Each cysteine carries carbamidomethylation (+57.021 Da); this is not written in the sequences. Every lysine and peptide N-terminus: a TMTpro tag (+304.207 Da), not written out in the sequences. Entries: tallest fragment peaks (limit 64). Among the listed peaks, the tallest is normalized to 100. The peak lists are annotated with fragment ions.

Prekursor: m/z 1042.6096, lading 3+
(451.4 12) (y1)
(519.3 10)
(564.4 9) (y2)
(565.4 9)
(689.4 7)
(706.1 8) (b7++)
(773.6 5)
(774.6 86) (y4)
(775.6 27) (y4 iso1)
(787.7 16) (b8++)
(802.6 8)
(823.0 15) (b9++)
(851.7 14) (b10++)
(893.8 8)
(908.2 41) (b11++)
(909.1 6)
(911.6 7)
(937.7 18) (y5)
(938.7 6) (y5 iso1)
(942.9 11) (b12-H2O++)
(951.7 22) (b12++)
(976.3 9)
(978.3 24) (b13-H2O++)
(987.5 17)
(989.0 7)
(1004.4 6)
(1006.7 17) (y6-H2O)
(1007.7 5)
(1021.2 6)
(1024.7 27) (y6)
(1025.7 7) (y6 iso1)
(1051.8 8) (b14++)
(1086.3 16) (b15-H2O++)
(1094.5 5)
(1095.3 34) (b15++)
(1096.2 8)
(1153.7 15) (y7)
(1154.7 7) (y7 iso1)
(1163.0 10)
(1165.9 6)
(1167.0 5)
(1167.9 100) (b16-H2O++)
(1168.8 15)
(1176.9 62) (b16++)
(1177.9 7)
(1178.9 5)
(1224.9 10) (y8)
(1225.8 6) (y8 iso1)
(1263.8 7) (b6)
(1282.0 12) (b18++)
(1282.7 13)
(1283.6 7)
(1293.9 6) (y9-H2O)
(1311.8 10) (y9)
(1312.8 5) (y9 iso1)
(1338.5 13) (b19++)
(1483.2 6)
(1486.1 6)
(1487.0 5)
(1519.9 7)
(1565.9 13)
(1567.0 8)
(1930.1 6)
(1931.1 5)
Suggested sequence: IKDLGQFYAGLSAESYPIIK [99%]
Mods: only the fixed ones
Bonds covered: 13 of 19
Protein: EPM2A-interacting protein 1 (EPM2AIP1, Q7L775)
Organism: Homo sapiens
Order not fixed by the main ion series: I1-Q6, P17-I18

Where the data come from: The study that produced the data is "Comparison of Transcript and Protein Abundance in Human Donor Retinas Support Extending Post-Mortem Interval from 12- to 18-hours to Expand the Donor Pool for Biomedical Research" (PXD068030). The sample comes from Homo sapiens. Sample details: material: retina (macular punch inferior to fovea); mixed in multiplex: post-mortem interval 12 h and 18 h, 7 donors; fraction: high pH fraction 40% acetonitrile. Protein digestion was performed with trypsin. The measurements used Orbitrap Eclipse as the mass spectrometer and CID for fragmentation. MS2 resolution: low (0.5 m/z tolerance).